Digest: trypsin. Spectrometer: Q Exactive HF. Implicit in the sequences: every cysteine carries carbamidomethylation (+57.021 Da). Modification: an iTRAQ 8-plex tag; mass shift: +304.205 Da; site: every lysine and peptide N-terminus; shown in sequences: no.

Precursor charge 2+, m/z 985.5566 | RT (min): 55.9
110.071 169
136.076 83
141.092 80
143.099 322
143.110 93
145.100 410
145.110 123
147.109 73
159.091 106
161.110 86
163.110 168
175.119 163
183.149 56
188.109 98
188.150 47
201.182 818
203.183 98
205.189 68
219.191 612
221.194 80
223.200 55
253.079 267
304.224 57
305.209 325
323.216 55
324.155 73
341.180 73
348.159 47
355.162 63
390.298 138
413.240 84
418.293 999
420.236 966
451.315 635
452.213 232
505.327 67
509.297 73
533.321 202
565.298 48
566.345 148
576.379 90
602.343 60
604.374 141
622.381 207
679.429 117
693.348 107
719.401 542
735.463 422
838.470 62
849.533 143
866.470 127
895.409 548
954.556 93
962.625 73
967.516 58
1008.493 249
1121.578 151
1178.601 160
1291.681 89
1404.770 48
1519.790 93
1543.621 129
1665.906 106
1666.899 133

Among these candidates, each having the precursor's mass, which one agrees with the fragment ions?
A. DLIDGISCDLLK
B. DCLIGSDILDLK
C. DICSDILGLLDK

Selected: C, DICSDILGLLDK. Count the b and y ions that match: 6 for A, 7 for B and 16 for C.

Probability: 99%
Peak assignments: 451.32 -> y1; 566.35 -> y2; 679.43 -> y3; 849.53 -> y5; 962.63 -> y6; 719.40 -> y10²⁺; 420.24 -> b1; 533.32 -> b2; 693.35 -> b3; 895.41 -> b5; 1008.49 -> b6; 1121.58 -> b7; 1178.60 -> b8; 1291.68 -> b9; 1404.77 -> b10; 1519.79 -> b11; 505.33 -> a2; 305.21 -> whole tag